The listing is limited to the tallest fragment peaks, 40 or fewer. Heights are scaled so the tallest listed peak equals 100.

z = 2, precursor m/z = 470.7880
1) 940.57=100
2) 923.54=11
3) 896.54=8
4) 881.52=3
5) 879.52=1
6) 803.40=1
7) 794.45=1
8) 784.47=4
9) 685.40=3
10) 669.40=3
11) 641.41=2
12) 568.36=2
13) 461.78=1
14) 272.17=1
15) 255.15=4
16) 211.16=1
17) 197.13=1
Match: RVVVNTPR (prob. 0.90)
Molecular formula: C40H73N15O11
Bonds covered: 4 of 7
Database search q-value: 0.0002
Organism: Saccharomyces cerevisiae
Neutral mass: 939.561 Da
Order not fixed by the main ion series: V3-N5, P7-R8
Fragment ions:
y2-NH3: 255.15
y2: 272.17
precursor-H2O++: 461.78
b5: 568.36
a6: 641.41
b6: 669.40
y6: 685.40
y7: 784.47
precursor: 940.57

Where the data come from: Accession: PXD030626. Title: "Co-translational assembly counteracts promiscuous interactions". The material is from Saccharomyces cerevisiae. The study asks whether structural motifs in yeast nucleoporins drive co-translational assembly of nuclear pore subcomplexes. Quantitative mass spectrometry of StrepII-tagged Nsp1 pull-downs compared complex composition between Nup57 wild-type and Nup57 mutant strains (alpha-beta domain deletion and CCS1 chimeras with Nup82). Recorded for this sample: material: affinity pull-down eluate. Cleavage enzyme: trypsin. Acquisition was done on Orbitrap Fusion Lumos. Fragment peaks have been charge-reduced to 1+ wherever their charge could be determined.